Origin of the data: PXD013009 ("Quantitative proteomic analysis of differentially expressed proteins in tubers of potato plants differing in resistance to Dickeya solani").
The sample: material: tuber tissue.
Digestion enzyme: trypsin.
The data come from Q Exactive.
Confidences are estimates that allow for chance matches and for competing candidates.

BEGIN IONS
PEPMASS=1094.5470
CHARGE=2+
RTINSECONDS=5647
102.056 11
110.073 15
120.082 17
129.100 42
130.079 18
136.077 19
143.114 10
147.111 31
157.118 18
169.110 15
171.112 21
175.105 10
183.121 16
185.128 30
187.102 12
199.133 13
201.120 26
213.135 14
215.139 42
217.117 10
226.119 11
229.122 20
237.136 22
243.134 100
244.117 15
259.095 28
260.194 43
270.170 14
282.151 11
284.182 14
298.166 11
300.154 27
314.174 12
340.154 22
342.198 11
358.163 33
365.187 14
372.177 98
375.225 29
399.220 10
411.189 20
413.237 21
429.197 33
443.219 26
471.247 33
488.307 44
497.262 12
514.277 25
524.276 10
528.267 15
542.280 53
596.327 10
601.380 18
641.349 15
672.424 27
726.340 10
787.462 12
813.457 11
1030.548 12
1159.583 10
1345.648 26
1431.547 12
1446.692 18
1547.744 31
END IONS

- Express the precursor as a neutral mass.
  2187.079 Da, which is the difference m/z − 1.00728 multiplied by 2.

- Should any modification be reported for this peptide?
  Modifications to report: none.

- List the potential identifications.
  #1 LEEVAVTTGEENEDAILDLK (0.99)

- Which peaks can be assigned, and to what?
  {"b(2)": 243.134, "b(3)": 372.177, "b(5)": 542.280, "y(4)": 488.307, "y(2)": 260.194, "y(1)-18": 129.100, "a(2)": 215.139, "int EEVA": 429.197, "int EEV": 358.163, "b(4)": 471.247, "y(1)": 147.111, "y(14)": 1547.744, "int AI": 185.128, "y(3)": 375.225, "y(6)": 672.424, "int EVA": 300.154, "y(12)": 1345.648, "int VA": 171.112, "int DAIL": 413.237, "y(5)": 601.380, "y(13)": 1446.692, "b(6)": 641.349, "y(7)": 787.462, "y(9)": 1030.548, "imm E": 102.056, "y(10)": 1159.583, "b(5)-18": 524.276}

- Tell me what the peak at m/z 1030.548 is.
  The peak at m/z 1030.548 belongs to y(9), i.e. the last 9 residues (NEDAILDLK), charge 1+.

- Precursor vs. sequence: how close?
  Calculation gives m/z 1094.5470, hence an error of 0.0 ppm.

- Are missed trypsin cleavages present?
  Zero missed sites.

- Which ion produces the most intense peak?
  m/z 243.134 represents b(2), namely the first 2 residues (LE), charge 1+.